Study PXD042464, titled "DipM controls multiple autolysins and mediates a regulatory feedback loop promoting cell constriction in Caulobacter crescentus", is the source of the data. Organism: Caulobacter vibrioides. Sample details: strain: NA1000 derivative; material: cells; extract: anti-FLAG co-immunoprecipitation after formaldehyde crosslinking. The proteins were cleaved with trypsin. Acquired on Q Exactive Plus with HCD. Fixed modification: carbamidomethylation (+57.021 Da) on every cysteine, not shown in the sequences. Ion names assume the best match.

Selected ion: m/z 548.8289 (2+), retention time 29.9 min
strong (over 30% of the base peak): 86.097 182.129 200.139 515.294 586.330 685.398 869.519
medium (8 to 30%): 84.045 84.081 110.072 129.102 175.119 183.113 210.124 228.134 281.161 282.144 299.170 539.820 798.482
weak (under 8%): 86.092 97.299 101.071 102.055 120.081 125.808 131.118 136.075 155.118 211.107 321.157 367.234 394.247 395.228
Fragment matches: [(84.045, "imm Q-NH3"), (86.097, "imm L/I"), (101.071, "a1"), (175.119, "y1"), (200.139, "a2"), (210.124, "b2-H2O"), (211.107, "b2-NH3"), (228.134, "b2"), (281.161, "b3-H2O"), (282.144, "b3-NH3"), (299.170, "b3"), (394.247, "b4-H2O"), (395.228, "b4-NH3"), (515.294, "y5"), (539.820, "precursor-H2O(2+)"), (586.330, "y6"), (685.398, "y7"), (798.482, "y8"), (869.519, "y9")]
Likeliest peptide: QVALVAPSGVR (0.99)
Modified residues: none | Calculated monoisotopic mass: 1095.6400 Da | Bond coverage: 6 of 10 | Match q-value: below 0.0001 | Species: Caulobacter vibrioides | Measured neutral mass: 1095.643 Da